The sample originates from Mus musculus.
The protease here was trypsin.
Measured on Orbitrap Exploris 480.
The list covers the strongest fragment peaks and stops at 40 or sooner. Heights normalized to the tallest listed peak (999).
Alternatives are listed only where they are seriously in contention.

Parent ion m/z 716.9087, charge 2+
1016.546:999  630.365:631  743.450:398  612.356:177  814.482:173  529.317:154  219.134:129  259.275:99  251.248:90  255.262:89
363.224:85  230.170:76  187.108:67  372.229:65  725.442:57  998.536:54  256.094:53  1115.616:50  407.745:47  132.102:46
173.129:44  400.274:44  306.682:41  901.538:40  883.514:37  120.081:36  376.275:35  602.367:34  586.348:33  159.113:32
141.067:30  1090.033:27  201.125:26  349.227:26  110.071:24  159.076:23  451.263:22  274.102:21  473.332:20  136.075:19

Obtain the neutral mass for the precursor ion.
1431.803 Da, from (m/z − 1.00728) × 2.

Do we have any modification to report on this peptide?
Yes, it bears a TMT 6/10/11-plex tag on the N-terminus.

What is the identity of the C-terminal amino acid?
Leucine or isoleucine, written L/I.

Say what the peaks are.
132.102 (y1) | 219.134 (y2) | 400.274 (b2) | 529.317 (b3) | 630.365 (b4) | 743.450 (b5) | 814.482 (b6) | 1016.546 (b8) | 1115.616 (b9) | 201.125 (y2-H2O) | 612.356 (b4-H2O) | 725.442 (b5-H2O) | 883.514 (b7-H2O) | 998.536 (b8-H2O) | 602.367 (a4) | 141.067 (int AS-H2O) | 159.076 (int AS) | 159.113 (int VS-CO) | 187.108 (int VS) | 256.094 (int ASD-H2O) | 274.102 (int ASD) | 230.170 (cleaved tag)

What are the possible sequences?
{"(+229.16)-GLETIASDVVSL": "confident"}

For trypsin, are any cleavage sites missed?
It has none.

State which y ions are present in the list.
y1 and y2.

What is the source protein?
Dihydrolipoyllysine-residue acetyltransferase component of pyruvate dehydrogenase complex, mitochondrial (Dlat, Q8BMF4), residues 528 to 539.